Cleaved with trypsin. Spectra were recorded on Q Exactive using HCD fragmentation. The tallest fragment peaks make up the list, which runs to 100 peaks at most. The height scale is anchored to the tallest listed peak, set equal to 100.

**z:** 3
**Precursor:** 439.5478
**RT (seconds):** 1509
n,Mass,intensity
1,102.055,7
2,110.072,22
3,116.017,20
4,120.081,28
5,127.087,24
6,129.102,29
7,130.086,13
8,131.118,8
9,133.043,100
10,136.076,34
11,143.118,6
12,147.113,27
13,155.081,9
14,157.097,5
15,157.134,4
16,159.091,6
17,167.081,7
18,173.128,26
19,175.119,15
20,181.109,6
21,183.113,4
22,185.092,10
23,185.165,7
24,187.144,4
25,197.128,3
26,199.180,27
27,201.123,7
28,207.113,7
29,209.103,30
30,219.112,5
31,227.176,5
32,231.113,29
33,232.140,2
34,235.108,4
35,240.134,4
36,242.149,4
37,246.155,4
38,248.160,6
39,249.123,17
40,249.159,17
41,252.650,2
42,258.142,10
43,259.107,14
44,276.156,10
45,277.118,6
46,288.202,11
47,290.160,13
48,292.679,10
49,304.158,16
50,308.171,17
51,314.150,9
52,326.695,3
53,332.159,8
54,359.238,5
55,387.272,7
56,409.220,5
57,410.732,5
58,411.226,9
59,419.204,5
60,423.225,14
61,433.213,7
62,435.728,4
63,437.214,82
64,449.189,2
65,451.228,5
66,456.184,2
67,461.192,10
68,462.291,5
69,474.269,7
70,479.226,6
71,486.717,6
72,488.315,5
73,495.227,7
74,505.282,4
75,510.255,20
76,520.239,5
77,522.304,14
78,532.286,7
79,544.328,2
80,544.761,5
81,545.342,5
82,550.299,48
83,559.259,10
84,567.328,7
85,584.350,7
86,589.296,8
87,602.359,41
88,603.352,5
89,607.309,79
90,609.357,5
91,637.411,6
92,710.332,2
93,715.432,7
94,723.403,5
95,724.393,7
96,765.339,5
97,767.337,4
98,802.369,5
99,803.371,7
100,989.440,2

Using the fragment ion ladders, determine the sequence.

The precursor at m/z 439.5478, charge 3+, has a neutral mass of 1315.622 Da.

With water plus a proton (19.018) as the starting point, the y ladder from the C-terminus reads:
y1 147.113: +128.095 = K
y2 276.156: +129.043 = E
y3 423.225: +147.069 = F
y4 510.255: +87.030 = S
y5 607.309: +97.054 = P
y6 767.337: +160.028 = C(+57.02)
From: last y ion; to: whole peptide (MH+); difference: 549.29 = an open gap

b-ion series, N-terminus onward, starting at 1.007 (a proton):
b2 209.103: +208.096 = a gap, perhaps A + H
b3 308.171: +99.068 = V
b4 437.214: +129.043 = E
b5 550.299: +113.085 = L/I
b6 710.332: +160.033 = C(+57.02)

These singly charged ions give only part of the sequence: <208.096>VELC[+57.0215]PSFEK. Read L as L or I.

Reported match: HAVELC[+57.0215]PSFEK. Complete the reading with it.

Gap 208.096 -> HA (208.096)
Whole peptide: calculated 1315.623 Da, measured 1315.622.

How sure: 0.99
Ions assigned:
m/z 133.043: Imm-C(cam)
m/z 437.214: b4
m/z 607.309: y5
m/z 550.299: b5
m/z 209.103: b2
m/z 129.102: y1-H2O
m/z 120.081: Imm-F
m/z 147.113: y1
m/z 110.072: Imm-H
m/z 510.255: y4
m/z 308.171: b3
m/z 304.158: y5(2+)
m/z 423.225: y3
m/z 522.304: a5
m/z 130.086: y1-NH3
m/z 290.160: b3-H2O
m/z 258.142: y2-H2O
m/z 276.156: y2
m/z 314.150: int PSF-H2O
m/z 332.159: int PSF
m/z 589.296: y5-H2O
m/z 532.286: b5-H2O
m/z 102.055: Imm-E
m/z 181.109: a2
m/z 409.220: a4
m/z 419.204: b4-H2O
m/z 219.112: b4(2+)
m/z 767.337: y6
m/z 710.332: b6